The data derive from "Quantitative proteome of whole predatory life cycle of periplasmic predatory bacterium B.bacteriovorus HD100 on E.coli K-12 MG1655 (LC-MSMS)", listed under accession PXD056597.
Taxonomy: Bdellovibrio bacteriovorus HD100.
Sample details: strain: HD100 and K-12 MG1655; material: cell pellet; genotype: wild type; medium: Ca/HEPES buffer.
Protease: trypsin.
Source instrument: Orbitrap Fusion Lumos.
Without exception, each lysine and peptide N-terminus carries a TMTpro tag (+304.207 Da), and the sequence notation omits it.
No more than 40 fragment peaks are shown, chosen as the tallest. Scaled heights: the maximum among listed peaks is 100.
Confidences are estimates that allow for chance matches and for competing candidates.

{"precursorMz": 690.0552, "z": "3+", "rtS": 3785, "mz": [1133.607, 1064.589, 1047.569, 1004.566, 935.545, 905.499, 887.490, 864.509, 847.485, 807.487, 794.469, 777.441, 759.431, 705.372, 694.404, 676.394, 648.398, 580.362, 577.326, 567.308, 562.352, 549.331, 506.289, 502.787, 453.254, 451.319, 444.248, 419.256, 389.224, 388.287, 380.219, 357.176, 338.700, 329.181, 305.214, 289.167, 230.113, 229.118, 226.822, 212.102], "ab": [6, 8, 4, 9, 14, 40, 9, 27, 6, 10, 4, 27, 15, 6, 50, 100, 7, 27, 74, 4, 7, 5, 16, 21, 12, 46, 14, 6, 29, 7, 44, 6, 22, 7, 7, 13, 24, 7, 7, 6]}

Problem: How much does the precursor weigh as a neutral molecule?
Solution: M = (m/z − 1.00728) × 3 = 2067.144 Da.

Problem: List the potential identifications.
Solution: NSAVTQVEAGLNEK (confidence 99%)

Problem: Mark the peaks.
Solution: 676.394 = b4, 577.326 = b3, 694.404 = y3, 451.319 = y1, 905.499 = b6, 777.441 = b5, 580.362 = y2, 864.509 = y5, 230.113 = int(TQ), 338.700 = y3-H2O++, 506.289 = b2, 759.431 = b5-H2O, 935.545 = y6, 807.487 = y4, 1004.566 = b7, 887.490 = b6-H2O, 1064.589 = y7, 562.352 = y2-H2O, 229.118 = int(VE), 329.181 = int(VTQ), 648.398 = a4, 305.214 = whole tag, 357.176 = int(QVE), 419.256 = b1, 212.102 = int(TQ-H2O), 847.485 = y5-NH3, 1133.607 = b8, 549.331 = a3, 1047.569 = y7-NH3

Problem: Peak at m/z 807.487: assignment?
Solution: m/z 807.487 corresponds to y4, i.e. the last 4 residues (LNEK), charge 1+.

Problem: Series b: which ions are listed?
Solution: b1, b2, b3, b4, b5, b6, b7 and b8.

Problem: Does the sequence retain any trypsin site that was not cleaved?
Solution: Missed cleavages: none.

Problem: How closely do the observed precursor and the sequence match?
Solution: Compared with the calculated m/z (690.0559), the error amounts to -0.9 ppm.